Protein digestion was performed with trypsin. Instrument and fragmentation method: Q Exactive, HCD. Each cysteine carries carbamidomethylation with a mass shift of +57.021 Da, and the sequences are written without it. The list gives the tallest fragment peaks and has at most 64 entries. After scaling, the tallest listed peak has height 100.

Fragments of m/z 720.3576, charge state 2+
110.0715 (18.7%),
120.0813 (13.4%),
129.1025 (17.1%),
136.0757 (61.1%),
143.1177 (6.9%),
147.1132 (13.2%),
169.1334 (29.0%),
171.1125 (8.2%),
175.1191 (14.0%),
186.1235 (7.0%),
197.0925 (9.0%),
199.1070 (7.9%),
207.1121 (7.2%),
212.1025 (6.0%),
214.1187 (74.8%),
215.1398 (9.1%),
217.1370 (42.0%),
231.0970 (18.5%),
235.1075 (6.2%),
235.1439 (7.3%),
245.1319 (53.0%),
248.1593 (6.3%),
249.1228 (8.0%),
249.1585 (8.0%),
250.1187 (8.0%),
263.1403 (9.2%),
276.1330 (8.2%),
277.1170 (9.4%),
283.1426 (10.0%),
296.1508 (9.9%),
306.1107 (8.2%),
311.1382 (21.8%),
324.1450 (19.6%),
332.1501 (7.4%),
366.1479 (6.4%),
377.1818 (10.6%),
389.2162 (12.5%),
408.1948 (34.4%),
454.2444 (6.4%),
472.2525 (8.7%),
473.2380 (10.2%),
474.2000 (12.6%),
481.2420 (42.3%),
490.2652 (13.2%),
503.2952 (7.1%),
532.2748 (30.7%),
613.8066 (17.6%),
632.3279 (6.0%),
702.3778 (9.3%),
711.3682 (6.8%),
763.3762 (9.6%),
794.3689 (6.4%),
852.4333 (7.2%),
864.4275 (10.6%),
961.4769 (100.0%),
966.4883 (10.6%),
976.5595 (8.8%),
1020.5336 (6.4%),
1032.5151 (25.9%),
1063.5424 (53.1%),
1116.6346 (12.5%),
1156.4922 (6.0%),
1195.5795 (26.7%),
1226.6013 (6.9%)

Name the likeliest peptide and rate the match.
LMYAPTMESQIR - 99%

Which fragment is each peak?
961.4769 y8, 136.0757 imm(Y), 245.1319 b2, 481.2420 y8^2, 217.1370 a2, 408.1948 b3, 1195.5795 y10, 1032.5151 y9, 175.1191 y1, 864.4275 y7, 763.3762 y6, 503.2952 y4, 366.1479 int(MYA)

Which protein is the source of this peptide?
RETREG1-3/ARL6IP-like N-terminal reticulon-homology domain-containing protein (PSYICH_LOCUS1999, A0A9P0CIW0), residues 50 to 61.

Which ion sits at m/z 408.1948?
The ion at m/z 408.1948 is b3, corresponding to the first 3 residues (LMY), charge 1+.

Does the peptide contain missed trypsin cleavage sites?
Count: 0.